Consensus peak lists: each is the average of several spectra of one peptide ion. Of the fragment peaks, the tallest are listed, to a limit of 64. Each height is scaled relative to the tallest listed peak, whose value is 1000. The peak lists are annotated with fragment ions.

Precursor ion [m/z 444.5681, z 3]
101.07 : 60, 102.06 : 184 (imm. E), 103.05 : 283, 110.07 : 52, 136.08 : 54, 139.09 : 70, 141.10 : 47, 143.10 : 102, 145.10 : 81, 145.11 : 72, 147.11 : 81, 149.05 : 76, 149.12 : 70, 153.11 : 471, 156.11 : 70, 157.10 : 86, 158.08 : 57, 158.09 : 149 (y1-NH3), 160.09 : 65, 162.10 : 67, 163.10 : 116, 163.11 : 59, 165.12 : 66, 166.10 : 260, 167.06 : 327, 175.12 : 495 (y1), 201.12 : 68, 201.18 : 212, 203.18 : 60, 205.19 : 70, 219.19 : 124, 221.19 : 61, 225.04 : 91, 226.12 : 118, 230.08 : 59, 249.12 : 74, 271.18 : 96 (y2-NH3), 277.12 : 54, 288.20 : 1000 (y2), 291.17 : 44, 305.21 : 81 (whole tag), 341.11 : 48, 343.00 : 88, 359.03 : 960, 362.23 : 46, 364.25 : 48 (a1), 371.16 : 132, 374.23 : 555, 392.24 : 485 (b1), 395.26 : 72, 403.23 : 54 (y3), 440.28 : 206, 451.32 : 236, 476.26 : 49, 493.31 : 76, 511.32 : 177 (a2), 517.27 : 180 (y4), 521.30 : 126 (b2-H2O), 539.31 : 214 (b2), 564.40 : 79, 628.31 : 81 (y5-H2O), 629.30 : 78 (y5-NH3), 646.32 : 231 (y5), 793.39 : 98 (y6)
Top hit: (itraq8)-SFFENDLR
Probability: 99%
Competing matches: none found
Modifications: an iTRAQ 8-plex tag on the N-terminus; Elemental formula: C53[13C]7H90N15[15N]O18; Stretches of unproven order: none

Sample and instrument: The sample originates from Escherichia coli. Fragmentation | HCD.